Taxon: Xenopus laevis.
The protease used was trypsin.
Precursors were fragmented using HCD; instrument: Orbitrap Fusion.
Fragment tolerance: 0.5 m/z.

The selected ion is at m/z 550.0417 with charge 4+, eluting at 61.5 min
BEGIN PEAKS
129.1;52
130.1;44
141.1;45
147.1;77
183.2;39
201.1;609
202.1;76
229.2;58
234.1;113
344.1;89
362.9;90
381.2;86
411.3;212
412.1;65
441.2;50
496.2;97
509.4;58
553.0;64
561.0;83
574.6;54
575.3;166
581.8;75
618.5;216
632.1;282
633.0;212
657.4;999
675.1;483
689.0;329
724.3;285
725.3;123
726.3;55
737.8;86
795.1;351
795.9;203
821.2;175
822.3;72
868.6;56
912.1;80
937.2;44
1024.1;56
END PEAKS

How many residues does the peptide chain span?
It contains 20 residues.

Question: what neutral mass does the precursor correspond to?
Evaluating 4 × (m/z − 1.00728) gives 2196.138 Da.

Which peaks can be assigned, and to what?
147.1 (y1 +K); 234.1 (y2 +S); 381.2 (y3 +F); 496.2 (y4 +D); 724.3 (y6 +PM); 821.2 (y7 +P); 411.3 (y7(2+)); 657.4 (y18(3+)); 229.2 (b2 +DL); 581.8 (b11(2+)); 632.1 (b12(2+) +T); 689.0 (b13(2+) +L); 129.1 (y1-H2O); 201.1 (a2); 362.9 (b6(2+) or y6(2+)); 737.8 (y14(2+) or b14(2+)); 725.3 (y6 13C); 822.3 (y7 13C)

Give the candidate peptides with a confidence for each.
{"DLPRIEGRPGATLPPMDFSK": 0.99}

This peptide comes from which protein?
Pyruvate carboxylase (pc.L, A0A974D4L2), residues 970 to 989.

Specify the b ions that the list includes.
b2, b11, b12 and b13.

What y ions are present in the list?
y1, y2, y3, y4, y6, y7 and y18.

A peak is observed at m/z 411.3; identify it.
m/z 411.3: y7(2+), the last 7 residues (PPMDFSK), charge 2+.